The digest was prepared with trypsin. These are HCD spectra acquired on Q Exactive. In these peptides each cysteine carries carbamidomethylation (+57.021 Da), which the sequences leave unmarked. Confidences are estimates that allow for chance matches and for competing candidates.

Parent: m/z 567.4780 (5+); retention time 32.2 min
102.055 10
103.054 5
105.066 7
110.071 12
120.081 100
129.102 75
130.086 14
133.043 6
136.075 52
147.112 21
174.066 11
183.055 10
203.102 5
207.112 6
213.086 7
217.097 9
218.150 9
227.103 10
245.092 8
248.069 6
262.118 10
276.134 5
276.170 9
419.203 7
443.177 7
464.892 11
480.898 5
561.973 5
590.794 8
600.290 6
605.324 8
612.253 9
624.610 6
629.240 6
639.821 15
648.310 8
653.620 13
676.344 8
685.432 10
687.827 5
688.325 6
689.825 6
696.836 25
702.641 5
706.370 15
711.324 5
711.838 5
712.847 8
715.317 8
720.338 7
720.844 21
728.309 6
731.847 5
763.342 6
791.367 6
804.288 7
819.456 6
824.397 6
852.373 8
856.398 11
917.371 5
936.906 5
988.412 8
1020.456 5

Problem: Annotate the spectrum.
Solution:
102.055 imm E
110.071 imm H
120.081 imm F
129.102 y1-18
130.086 y1-17
136.075 imm Y
147.112 y1
213.086 int(PD)
218.150 y2
227.103 int(PE)
276.170 b2
464.892 y12^3
590.794 y10^2
600.290 y5
639.821 b10^2
648.310 y11^2
687.827 y12-18^2
688.325 y12-17^2
696.836 y12^2
715.317 y6
852.373 y7
1020.456 y17^2

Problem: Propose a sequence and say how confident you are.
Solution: FKLNYKPEEEYPDLSKHN(deam)NHMAK
Reliability: 90%
Runners-up: FKLNYKPEEEYPDLSKHNN(deam)HMAK 5%

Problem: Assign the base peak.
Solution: m/z 120.081, ion imm F, the immonium ion of phenylalanine.

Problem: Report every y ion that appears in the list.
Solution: y1, y2, y5, y6, y7, y10, y11, y12 and y17.